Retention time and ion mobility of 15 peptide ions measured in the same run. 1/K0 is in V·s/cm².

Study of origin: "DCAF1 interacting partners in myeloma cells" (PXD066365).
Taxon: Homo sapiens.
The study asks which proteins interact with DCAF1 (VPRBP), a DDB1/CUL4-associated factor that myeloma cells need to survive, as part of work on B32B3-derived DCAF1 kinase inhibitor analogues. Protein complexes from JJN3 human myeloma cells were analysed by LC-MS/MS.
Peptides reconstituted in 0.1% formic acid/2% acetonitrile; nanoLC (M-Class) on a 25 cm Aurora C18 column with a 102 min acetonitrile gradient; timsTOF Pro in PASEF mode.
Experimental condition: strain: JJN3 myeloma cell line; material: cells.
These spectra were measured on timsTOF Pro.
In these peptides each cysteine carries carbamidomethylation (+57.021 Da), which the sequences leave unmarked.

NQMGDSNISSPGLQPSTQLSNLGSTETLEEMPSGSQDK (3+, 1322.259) RT 93.2 min; 1/K0 = 1.144
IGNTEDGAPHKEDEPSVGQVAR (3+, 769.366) RT 42.9 min; 1/K0 = 0.904
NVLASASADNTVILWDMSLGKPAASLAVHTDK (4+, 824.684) RT 101.9 min; 1/K0 = 1.051
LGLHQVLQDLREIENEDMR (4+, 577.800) RT 101.8 min; 1/K0 = 0.865
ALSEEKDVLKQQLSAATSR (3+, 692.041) RT 64.9 min; 1/K0 = 0.880
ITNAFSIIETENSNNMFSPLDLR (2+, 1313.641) RT 109.6 min; 1/K0 = 1.324
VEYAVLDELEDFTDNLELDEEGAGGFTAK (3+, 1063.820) RT 117.5 min; 1/K0 = 1.059
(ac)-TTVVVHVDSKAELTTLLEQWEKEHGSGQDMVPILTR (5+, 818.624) RT 106.8 min; 1/K0 = 0.992
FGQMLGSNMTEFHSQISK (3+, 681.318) RT 76.4 min; 1/K0 = 0.899
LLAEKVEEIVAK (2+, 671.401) RT 71.9 min; 1/K0 = 0.996
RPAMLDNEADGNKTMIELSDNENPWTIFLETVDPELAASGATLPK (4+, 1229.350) RT 116.8 min; 1/K0 = 1.041
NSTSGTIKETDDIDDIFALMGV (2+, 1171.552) RT 115.1 min; 1/K0 = 1.237
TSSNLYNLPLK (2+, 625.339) RT 70.9 min; 1/K0 = 0.897
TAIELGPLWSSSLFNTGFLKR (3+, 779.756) RT 109.6 min; 1/K0 = 0.985
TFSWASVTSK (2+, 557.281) RT 69.0 min; 1/K0 = 0.854